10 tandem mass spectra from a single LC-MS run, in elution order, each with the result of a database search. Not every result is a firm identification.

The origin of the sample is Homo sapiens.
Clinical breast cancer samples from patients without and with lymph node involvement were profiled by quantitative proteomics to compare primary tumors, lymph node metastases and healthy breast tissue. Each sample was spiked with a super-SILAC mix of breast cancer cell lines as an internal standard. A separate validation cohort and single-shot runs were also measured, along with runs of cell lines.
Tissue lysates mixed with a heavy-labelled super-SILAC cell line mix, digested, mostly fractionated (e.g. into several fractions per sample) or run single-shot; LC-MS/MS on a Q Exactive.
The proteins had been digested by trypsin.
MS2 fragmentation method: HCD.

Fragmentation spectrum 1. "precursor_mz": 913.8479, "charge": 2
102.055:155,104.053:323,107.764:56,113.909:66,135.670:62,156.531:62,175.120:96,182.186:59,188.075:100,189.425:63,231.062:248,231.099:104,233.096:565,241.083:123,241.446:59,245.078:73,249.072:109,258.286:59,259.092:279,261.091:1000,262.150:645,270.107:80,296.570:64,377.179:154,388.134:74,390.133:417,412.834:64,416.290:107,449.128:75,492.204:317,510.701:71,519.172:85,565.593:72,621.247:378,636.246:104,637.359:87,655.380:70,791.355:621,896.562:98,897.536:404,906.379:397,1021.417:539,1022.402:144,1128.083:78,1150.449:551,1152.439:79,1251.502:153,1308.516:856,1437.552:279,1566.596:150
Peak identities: [(175.12, "y1"), (262.15, "y2"), (377.18, "y3"), (492.20, "y4"), (621.25, "y5"), (791.36, "y7"), (906.38, "y8"), (1021.42, "y9"), (1150.45, "y10"), (1251.50, "y11"), (1308.52, "y12"), (1437.55, "y13"), (1566.60, "y14"), (261.09, "b2"), (390.13, "b3"), (519.17, "b4"), (233.10, "a2"), (231.06, "int. DN[Deamidated]"), (231.10, "int. TE"), (241.08, "int. EE-H2O"), (245.08, "int. ED"), (259.09, "int. EE"), (388.13, "int. EEE"), (102.06, "immonium E"), (104.05, "immonium M")]
First choice: MEEEGTEDN[Deamidated]GLEDDSR
Est. probability: 0.99
Other possibilities: none
Formula: C69H107N19O37S | Share of listed intensity explained: 79% | Bonds covered: 13 of 15 | Observed mass: 1825.681 Da

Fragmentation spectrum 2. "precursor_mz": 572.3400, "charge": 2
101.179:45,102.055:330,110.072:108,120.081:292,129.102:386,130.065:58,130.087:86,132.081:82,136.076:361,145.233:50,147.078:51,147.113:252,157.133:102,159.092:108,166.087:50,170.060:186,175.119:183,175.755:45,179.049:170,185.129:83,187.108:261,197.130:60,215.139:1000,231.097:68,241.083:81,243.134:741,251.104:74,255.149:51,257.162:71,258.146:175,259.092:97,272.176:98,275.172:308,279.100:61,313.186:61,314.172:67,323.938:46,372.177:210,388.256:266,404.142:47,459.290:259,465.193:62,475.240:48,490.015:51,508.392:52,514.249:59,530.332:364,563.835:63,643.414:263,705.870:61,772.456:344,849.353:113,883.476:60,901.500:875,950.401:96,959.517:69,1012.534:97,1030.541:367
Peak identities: [(147.11, "y1"), (243.13, "b2"), (372.18, "b3"), (129.10, "y1-H2O"), (130.09, "y1-NH3"), (215.14, "a2"), (314.17, "int. ELA"), (102.06, "immonium E")]
First choice: IEQ[Deamidated]ELAAIKK
Est. probability: 0.75
Other possibilities: IEQELAAIKK via the M+1 peak, 0.10
The extra dalton could be deamidation or an isotope peak.
Observed mass: 1142.665 Da

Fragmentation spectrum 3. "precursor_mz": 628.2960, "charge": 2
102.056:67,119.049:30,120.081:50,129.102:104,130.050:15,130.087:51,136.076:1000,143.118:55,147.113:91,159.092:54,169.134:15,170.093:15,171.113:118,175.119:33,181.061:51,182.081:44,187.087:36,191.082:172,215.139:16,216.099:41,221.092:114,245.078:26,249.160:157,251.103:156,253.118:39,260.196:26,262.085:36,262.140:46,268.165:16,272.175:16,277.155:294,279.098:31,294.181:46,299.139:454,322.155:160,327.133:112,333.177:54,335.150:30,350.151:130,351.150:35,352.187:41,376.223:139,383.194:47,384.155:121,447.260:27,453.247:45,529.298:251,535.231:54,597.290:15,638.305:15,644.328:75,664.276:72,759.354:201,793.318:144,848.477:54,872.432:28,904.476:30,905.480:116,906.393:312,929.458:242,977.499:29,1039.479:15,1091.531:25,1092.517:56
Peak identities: [(147.11, "y1"), (262.14, "y2"), (333.18, "y3"), (529.30, "y5"), (644.33, "y6"), (759.35, "y7"), (872.43, "y8"), (929.46, "y9"), (1092.52, "y10"), (327.13, "b2"), (384.16, "b3"), (129.10, "y1-H2O"), (130.09, "y1-NH3"), (906.39, "b8-NH3"), (299.14, "a2"), (143.12, "int. GI-CO"), (171.11, "int. GI"), (221.09, "int. YG"), (268.17, "int. PVA"), (383.19, "int. DPVA"), (136.08, "immonium Y")]
First choice: YYGIN[Deamidated]DPVADK
Est. probability: 0.99
Other possibilities: none
Formula: C57H82N12O20 | Share of listed intensity explained: 57% | Bonds covered: 9 of 10 | Observed mass: 1254.577 Da

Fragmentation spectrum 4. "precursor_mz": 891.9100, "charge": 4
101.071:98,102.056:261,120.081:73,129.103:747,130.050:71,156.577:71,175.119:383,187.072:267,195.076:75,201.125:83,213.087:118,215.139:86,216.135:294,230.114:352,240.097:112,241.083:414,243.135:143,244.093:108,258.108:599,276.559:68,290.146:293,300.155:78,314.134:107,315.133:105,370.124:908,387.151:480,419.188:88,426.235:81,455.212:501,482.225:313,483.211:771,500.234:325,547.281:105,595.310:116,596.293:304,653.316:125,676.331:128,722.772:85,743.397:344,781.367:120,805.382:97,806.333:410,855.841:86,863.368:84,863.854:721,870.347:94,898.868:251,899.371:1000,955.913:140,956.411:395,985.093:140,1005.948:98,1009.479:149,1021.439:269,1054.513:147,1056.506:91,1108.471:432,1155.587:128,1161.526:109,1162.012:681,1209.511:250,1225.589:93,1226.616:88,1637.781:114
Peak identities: [(175.12, "y1"), (290.15, "y2"), (419.19, "y3"), (547.28, "y4"), (676.33, "y5"), (805.38, "y6"), (1021.44, "y8"), (1108.47, "y9"), (1209.51, "y10"), (806.33, "y14++"), (863.85, "y15++"), (899.37, "y16++"), (955.91, "y17++"), (1162.01, "y21++"), (258.11, "b2"), (387.15, "b3"), (500.23, "b4"), (240.10, "b2-H2O"), (241.08, "b2-NH3"), (370.12, "b3-NH3"), (482.23, "b4-H2O"), (483.21, "b4-NH3"), (595.31, "b5-H2O"), (596.29, "b5-NH3"), (653.32, "b6-NH3"), (781.37, "b7-H2O"), (1009.48, "b9-H2O"), (1225.59, "b11-NH3"), (1637.78, "b15-NH3"), (101.07, "a1"), (230.11, "a2"), (187.07, "int. GE"), (201.13, "int. TV"), (213.09, "int. PD"), (215.14, "int. EL-CO"), (216.14, "int. SK"), (243.14, "int. EL"), (244.09, "int. AN[Deamidated]G"), (300.16, "int. LGE"), (314.13, "int. PDT"), (102.06, "immonium E")]
First choice: QEELLGELDSKPDTVIAN[Deamidated]GEDTTSSEEEKEDR
Est. probability: 0.99
Other possibilities: none
Formula: C145H234N38O66 | Share of listed intensity explained: 75% | Bonds covered: 17 of 31 | Observed mass: 3563.611 Da

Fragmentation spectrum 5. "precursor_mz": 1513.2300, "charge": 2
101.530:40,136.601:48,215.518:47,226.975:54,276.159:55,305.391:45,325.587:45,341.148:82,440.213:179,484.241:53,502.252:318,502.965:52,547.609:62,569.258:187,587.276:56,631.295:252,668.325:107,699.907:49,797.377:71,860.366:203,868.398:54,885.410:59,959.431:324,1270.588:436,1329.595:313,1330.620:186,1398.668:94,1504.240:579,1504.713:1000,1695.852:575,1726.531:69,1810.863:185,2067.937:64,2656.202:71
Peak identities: [(276.16, "y2"), (502.25, "y4"), (631.30, "y5"), (860.37, "y8"), (959.43, "y9"), (1270.59, "y12"), (1398.67, "y13"), (1695.85, "y16"), (1810.86, "y17"), (587.28, "b6"), (1330.62, "b13"), (484.24, "y4-H2O"), (341.15, "b4-H2O"), (440.21, "b5-H2O"), (569.26, "b6-H2O"), (668.33, "b7-H2O"), (797.38, "b8-H2O"), (868.40, "b9-H2O"), (1504.24, "parent-H2O++"), (1504.71, "parent-NH3++")]
First choice: Q[Deamidated]GTAVEVEAESLDPTVKPVDVGGDEPEEK
Est. probability: 0.90
Other possibilities: none
Formula: C128H205N31O53 | Share of listed intensity explained: 83% | Bonds covered: 10 of 28 | Observed mass: 3024.445 Da

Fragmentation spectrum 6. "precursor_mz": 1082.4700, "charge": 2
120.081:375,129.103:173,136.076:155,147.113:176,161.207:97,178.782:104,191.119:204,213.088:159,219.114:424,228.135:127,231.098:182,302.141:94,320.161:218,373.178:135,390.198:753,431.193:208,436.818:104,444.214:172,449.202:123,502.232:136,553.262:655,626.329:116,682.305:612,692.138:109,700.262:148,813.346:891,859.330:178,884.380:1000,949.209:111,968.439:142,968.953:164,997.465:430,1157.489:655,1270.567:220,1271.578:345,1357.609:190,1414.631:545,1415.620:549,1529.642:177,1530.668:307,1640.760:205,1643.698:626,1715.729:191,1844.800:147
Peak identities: [(147.11, "y1"), (390.20, "y4"), (553.26, "y5"), (682.31, "y6"), (813.35, "y7"), (884.38, "y8"), (997.47, "y9"), (1157.49, "y10"), (1270.57, "y11"), (1357.61, "y12"), (1414.63, "y13"), (1529.64, "y14"), (1643.70, "y15"), (219.11, "b2"), (320.16, "b3"), (449.20, "b4"), (129.10, "y1-H2O"), (431.19, "b4-H2O"), (502.23, "b5-H2O"), (191.12, "a2"), (213.09, "int. TE-H2O"), (231.10, "int. TE"), (120.08, "immonium F"), (136.08, "immonium Y"), (1271.58, "y11 13C")]
First choice: AFTEANDGSLC[Carbamidomethyl]LAMEYGGEK via the M+1 peak
Est. probability: 0.65
Other possibilities: AFTEAN[Deamidated]DGSLC[Carbamidomethyl]LAMEYGGEK, 0.25
The extra dalton could be deamidation or an isotope peak.
Observed mass: 2162.925 Da (M+1 peak)

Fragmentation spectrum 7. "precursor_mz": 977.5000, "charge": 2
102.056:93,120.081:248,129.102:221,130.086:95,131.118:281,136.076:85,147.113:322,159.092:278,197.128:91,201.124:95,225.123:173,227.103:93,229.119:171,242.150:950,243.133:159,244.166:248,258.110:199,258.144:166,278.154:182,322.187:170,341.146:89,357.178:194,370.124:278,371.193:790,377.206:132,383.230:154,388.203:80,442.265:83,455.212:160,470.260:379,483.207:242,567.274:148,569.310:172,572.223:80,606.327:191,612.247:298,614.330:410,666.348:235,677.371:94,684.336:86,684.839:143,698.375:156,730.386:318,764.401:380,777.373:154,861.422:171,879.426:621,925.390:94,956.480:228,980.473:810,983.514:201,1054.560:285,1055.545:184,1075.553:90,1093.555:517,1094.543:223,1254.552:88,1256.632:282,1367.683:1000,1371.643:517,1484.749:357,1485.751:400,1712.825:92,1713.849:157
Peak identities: [(147.11, "y1"), (278.15, "y2"), (606.33, "y5"), (677.37, "y6"), (764.40, "y7"), (879.43, "y8"), (980.47, "y9"), (1093.56, "y10"), (1256.63, "y11"), (1371.64, "y12"), (1484.75, "y13"), (1712.83, "y15"), (242.15, "b2"), (371.19, "b3"), (470.26, "b4"), (698.38, "b6"), (861.42, "b7"), (1075.55, "b9"), (129.10, "y1-H2O"), (130.09, "y1-NH3"), (388.20, "y3-H2O"), (225.12, "b2-NH3"), (442.27, "a4"), (201.12, "int. SL"), (229.12, "int. EV"), (258.11, "int. QE"), (357.18, "int. QEV"), (102.06, "immonium E"), (136.08, "immonium Y"), (1485.75, "y13 13C")]
First choice: LQEVLDYLTN[Deamidated]SASLQMK
Est. probability: 0.99
Other possibilities: none
Formula: C85H140N20O30S | Share of listed intensity explained: 55% | Bonds covered: 13 of 16 | Observed mass: 1952.985 Da

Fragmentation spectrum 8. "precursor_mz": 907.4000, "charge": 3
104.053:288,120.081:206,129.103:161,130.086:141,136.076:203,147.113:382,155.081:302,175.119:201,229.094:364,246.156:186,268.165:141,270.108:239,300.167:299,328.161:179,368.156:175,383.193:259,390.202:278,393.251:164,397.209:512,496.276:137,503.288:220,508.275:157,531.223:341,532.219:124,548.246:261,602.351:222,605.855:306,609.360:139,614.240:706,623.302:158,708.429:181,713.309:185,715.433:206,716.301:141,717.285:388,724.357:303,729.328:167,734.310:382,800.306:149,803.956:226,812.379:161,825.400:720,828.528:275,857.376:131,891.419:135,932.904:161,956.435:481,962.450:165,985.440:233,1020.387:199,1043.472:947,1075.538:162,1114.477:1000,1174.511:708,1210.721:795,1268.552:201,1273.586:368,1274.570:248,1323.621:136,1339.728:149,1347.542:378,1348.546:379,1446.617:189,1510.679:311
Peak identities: [(147.11, "y1"), (393.25, "y3"), (508.28, "y4"), (623.30, "y5"), (724.36, "y6"), (825.40, "y7"), (956.44, "y8"), (1043.47, "y9"), (1174.51, "y10"), (1273.59, "y11"), (229.09, "b3"), (328.16, "b4"), (548.25, "b6"), (734.31, "b8"), (1347.54, "b14"), (1446.62, "b15"), (129.10, "y1-H2O"), (130.09, "y1-NH3"), (368.16, "b5-NH3"), (531.22, "b6-NH3"), (716.30, "b8-H2O"), (717.29, "b8-NH3"), (300.17, "a4"), (614.24, "int. PSDQAD"), (104.05, "immonium M"), (120.08, "immonium F"), (136.08, "immonium Y"), (1348.55, "b14 13C")]
First choice: GGNVGYGEPSDQADVVMSMTTDDFVK via the M+1 peak
Est. probability: 0.90
Other possibilities: none
Formula: C114H175N29O44S2 | Share of listed intensity explained: 52% | Bonds covered: 15 of 25 | Observed mass: 2719.178 Da (M+1 peak)

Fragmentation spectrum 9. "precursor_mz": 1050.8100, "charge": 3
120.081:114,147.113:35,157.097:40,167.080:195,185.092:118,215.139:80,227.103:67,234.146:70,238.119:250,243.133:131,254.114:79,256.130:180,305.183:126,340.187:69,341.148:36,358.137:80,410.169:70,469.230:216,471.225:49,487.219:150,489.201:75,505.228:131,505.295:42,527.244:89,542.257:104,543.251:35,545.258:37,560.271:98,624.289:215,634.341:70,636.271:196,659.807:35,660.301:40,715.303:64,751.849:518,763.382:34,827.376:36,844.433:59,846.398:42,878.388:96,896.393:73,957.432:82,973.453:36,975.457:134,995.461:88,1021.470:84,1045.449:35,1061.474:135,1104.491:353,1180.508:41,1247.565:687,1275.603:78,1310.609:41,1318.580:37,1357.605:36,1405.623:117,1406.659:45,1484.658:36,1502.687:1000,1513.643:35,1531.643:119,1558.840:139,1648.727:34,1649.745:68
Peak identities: [(147.11, "y1"), (234.15, "y2"), (305.18, "y3"), (505.30, "y5"), (634.34, "y6"), (763.38, "y7"), (1021.47, "y9"), (1247.57, "y11"), (624.29, "y11++"), (1318.58, "y12"), (659.81, "y12++"), (1405.62, "y13"), (1502.69, "y14"), (751.85, "y14++"), (243.13, "b2"), (505.23, "b4"), (636.27, "b5"), (846.40, "b7"), (975.46, "b8"), (1104.49, "b9"), (1648.73, "b15"), (1484.66, "y14-H2O"), (487.22, "b4-H2O"), (715.30, "b6-H2O"), (957.43, "b8-H2O"), (1357.61, "b12-H2O"), (1531.64, "b14-H2O"), (215.14, "a2"), (157.10, "int. PS-CO"), (167.08, "int. PS-H2O"), (185.09, "int. PS"), (227.10, "int. EP"), (238.12, "int. PSA-H2O"), (256.13, "int. PSA"), (340.19, "int. PLE"), (469.23, "int. PLEE"), (471.23, "int. MPLE"), (545.26, "int. PSSSSV"), (120.08, "immonium F")]
First choice: ELFDMPLEEPSSSSVPSAPEEEEETVASK
Est. probability: 0.99
Other possibilities: none
Formula: C134H208N30O55S | Share of listed intensity explained: 78% | Bonds covered: 17 of 28 | Observed mass: 3149.408 Da

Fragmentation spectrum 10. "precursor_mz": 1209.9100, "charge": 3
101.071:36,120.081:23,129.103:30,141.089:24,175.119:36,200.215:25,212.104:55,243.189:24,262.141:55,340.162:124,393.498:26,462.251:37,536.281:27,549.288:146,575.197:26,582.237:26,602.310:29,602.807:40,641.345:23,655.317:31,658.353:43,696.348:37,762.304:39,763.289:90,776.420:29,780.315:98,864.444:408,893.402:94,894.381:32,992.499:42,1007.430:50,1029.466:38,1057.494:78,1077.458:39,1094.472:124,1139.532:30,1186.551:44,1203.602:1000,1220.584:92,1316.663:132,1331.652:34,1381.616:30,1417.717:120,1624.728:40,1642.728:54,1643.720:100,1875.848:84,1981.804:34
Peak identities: [(262.14, "y2"), (462.25, "y4"), (549.29, "y5"), (696.35, "y6"), (864.44, "y8"), (992.50, "y9"), (1203.60, "y11"), (602.31, "y11++"), (1316.66, "y12"), (1417.72, "y13"), (780.32, "b7"), (893.40, "b8"), (1007.43, "b9"), (1094.47, "b10"), (129.10, "y1-H2O"), (340.16, "y6-NH3++"), (1186.55, "y11-NH3"), (762.30, "b7-H2O"), (763.29, "b7-NH3"), (1077.46, "b10-NH3"), (212.10, "int. PN"), (655.32, "int. PNQPAF"), (101.07, "immonium Q"), (120.08, "immonium F"), (602.81, "y11++ 13C")]
First choice: TSQNDAYLNSPSLN[Deamidated]FVTDNQTLPNQPAFSSIDK
Est. probability: 0.40
Other possibilities: TSQNDAYLNSPSLNFVTDN[Deamidated]QTLPNQPAFSSIDK, 0.30; TSQNDAYLNSPSLNFVTDNQ[Deamidated]TLPNQPAFSSIDK, 0.15
The fragments leave the site open.
Observed mass: 3626.708 Da